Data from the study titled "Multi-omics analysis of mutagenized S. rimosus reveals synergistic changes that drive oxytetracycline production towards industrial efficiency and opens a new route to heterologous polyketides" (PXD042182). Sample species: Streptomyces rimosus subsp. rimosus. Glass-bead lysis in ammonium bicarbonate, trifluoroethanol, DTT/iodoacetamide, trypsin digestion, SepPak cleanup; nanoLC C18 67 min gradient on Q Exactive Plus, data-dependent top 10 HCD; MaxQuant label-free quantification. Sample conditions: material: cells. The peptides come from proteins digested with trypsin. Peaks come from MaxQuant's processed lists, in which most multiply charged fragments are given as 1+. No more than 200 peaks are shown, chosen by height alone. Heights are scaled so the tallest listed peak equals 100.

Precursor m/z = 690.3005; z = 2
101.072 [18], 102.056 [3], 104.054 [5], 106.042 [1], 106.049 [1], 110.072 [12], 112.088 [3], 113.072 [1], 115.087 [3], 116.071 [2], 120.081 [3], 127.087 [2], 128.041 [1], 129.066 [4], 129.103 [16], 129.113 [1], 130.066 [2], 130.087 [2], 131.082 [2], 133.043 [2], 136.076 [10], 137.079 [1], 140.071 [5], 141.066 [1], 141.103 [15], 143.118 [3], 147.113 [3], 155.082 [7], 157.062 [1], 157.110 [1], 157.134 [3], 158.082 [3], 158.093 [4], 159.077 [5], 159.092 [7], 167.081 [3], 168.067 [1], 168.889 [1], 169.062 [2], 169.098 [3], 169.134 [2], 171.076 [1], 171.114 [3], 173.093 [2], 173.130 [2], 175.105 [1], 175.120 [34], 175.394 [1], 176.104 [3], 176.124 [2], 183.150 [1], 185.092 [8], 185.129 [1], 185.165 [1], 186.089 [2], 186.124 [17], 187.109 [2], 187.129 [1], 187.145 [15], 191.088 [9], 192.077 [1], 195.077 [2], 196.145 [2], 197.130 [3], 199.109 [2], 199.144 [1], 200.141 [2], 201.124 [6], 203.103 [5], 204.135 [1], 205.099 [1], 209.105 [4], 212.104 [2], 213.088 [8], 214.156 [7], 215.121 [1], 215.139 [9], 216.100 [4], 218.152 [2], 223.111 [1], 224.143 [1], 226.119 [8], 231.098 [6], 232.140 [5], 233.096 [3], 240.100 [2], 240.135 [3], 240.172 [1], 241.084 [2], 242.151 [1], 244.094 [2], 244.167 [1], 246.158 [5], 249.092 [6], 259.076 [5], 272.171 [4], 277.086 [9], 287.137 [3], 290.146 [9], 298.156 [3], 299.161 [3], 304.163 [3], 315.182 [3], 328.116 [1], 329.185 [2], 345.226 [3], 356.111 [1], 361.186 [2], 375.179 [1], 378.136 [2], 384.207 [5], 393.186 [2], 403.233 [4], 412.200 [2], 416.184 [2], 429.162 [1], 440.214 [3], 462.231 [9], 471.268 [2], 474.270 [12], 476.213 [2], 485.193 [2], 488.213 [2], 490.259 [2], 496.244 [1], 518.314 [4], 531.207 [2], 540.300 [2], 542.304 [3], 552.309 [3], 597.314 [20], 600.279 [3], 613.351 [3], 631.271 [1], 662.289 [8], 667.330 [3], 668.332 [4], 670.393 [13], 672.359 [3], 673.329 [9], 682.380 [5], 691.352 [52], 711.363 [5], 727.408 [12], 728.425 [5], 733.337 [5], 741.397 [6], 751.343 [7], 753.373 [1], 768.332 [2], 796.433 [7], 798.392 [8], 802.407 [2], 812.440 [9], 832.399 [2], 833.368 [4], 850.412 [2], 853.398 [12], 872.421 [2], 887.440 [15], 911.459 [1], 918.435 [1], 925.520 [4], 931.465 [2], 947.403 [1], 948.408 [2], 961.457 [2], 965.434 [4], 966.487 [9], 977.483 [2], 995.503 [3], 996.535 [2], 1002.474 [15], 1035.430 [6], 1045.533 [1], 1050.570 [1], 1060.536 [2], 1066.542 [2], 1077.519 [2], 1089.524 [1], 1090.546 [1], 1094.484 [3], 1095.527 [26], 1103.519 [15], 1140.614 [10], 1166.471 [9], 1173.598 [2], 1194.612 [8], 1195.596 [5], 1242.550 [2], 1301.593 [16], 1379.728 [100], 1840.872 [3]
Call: M[Oxidation]ETDC[Carbamidomethyl]GPVALDR
ID confidence: 0.99
Formula: C54H90N16O22S2; Theoretical neutral mass: 1378.5857 Da; Mass error: +0.5 ppm; Cleavages seen: 9 of 11; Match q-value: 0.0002; Measured neutral mass: 1378.586 Da; Residues the ladder does not order: M1-E2, P7-V8
Marked peaks:
175.120  y1
887.440  y8
1103.519  y10
1002.474  y9
670.393  y6
474.270  y4
727.408  y7
277.086  b2
290.146  y2
213.088  b2-CH4SO
249.092  a2
104.054  imm(M)
259.076  b2-H2O
158.093  y1-NH3
403.233  y3
102.056  imm(E)
112.088  imm(R-NH3)
378.136  b3
176.124  y1 M+1
133.043  imm(C(cam))
129.113  imm(R)
429.162  b4-CH4SO
157.110  y1-H2O